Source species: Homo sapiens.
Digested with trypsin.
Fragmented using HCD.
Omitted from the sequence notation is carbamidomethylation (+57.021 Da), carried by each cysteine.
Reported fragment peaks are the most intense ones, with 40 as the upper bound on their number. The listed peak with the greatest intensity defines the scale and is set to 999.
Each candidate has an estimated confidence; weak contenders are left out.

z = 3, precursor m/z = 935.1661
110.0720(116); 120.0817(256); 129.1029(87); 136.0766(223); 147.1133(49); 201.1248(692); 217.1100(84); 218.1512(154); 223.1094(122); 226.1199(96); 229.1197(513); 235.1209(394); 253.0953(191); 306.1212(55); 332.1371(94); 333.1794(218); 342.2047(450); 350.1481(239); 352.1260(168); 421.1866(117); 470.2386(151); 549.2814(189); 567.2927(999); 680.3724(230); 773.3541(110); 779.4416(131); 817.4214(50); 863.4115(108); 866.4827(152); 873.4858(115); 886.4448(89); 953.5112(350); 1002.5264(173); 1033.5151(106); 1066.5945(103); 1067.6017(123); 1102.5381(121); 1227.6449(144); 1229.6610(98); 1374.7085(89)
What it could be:
#1 DLIIDFREPQFISYLSSVLPHDAK - near certain, 99%
Modified residues: none | Elemental formula: C130H199N31O38 | Share of listed intensity explained: 86% | Bond coverage: 17 of 23 | Organism: Homo sapiens | Observed mass: 2802.476 Da | Order not shown by the fragments: D1-L2, I4-R7, P9-Q10, I12-S13
Ions assigned: H immonium (110.0720) | F immonium (120.0817) | y1-H2O (129.1029) | Y immonium (136.0766) | y1 (147.1133) | a2 (201.1248) | y2 (218.1512) | internal PQ (226.1199) | b2 (229.1197) | internal PH (235.1209) | internal HD (253.0953) | y3 (333.1794) | b3 (342.2047) | internal PHD (350.1481) | internal PHDA (421.1866) | y4 (470.2386) | y5-H2O (549.2814) | y5 (567.2927) | y6 (680.3724) | y7 (779.4416) | y8 (866.4827) | b7 (873.4858) | y9 (953.5112) | b8 (1002.5264) | y10 (1066.5945) | y10 isotope (1067.6017) | b10 (1227.6449) | y11 (1229.6610) | b11 (1374.7085)